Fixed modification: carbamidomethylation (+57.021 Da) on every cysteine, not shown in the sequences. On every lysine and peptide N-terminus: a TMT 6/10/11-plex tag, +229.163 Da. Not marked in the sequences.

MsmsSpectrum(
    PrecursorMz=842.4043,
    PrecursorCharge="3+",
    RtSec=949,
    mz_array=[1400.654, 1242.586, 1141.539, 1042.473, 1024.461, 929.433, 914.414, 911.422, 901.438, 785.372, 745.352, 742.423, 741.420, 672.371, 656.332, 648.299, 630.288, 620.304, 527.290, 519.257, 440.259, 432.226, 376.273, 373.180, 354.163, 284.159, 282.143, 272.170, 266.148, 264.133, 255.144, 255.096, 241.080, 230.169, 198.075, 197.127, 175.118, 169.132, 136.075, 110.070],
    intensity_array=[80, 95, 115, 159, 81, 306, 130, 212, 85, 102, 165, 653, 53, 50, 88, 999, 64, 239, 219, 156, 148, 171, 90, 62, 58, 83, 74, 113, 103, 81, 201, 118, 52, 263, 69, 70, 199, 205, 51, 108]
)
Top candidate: SDSEPPSPVSATVQEEESPAPR
ID confidence: confident
Modifications: only the fixed ones | Share of listed intensity explained: 79% | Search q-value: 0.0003 | Measured neutral mass: 2524.191 Da
Matched peaks: 175.118 (y(1)+) | 272.170 (y(2)+) | 440.259 (y(4)+) | 527.290 (y(5)+) | 656.332 (y(6)+) | 785.372 (y(7)+) | 914.414 (y(8)+) | 1042.473 (y(9)+) | 1141.539 (y(10)+) | 1242.586 (y(11)+) | 1400.654 (y(13)+) | 432.226 (b(2)+) | 519.257 (b(3)+) | 648.299 (b(4)+) | 745.352 (b(5)+) | 929.433 (b(7)+) | 255.144 (y(2)-NH3+) | 1024.461 (y(9)-H2O+) | 630.288 (b(4)-H2O+) | 911.422 (b(7)-H2O+) | 620.304 (a(4)+) | 901.438 (a(7)+) | 169.132 (internal PV-CO) | 197.127 (internal PV) | 264.133 (internal PPS-H2O) | 266.148 (internal PAP) | 282.143 (internal PPS) | 284.159 (internal SPV) | 230.169 (tag ion)

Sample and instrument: Protein cleavage by trypsin. Fragmentation technique: HCD.